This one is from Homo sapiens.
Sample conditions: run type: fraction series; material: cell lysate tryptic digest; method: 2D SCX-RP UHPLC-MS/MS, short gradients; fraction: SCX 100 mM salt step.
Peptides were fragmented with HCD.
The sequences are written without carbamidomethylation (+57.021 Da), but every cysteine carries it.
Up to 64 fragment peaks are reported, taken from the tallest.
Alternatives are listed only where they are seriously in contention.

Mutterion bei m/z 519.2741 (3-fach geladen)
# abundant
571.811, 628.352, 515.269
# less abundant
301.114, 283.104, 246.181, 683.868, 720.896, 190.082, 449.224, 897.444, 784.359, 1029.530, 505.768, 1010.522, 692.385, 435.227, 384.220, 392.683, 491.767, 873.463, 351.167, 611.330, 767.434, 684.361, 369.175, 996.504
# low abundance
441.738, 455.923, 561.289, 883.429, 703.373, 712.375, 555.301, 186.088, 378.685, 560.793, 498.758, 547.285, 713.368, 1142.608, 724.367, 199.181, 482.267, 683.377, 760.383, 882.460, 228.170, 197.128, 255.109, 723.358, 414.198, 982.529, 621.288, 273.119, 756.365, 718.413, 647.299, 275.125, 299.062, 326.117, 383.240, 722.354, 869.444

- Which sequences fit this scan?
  {"N[+0.9840]GQLLFDRPMHVK": "very high, 99%"}

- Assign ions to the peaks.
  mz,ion
186.088,int(GQ)
228.170,y2-H2O
246.181,y2
273.119,a3
283.104,b3-H2O
301.114,b3
383.240,y3
384.220,y6 2+
414.198,b4
441.738,y7 2+
515.269,y8 2+
571.811,y9 2+
611.330,y5
628.352,y10 2+
647.299,b11-NH3 2+
683.377,y11-H2O 2+
683.868,y11-NH3 2+
692.385,y11 2+
712.375,y12-NH3 2+
720.896,y12 2+
767.434,y6
882.460,y7
1029.530,y8
1142.608,y9

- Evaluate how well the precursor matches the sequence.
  +1.8 ppm, based on a calculated m/z of 519.2732.

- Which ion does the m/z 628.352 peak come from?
  At m/z 628.352: y10 2+, corresponding to the last 10 residues (LLFDRPMHVK), charge 2+.

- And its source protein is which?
  Heterogeneous nuclear ribonucleoprotein M (HNRNPM, P52272), residues 265 to 277.

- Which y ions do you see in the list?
  y2, y3, y5, y6, y7, y8, y9, y10, y11 and y12.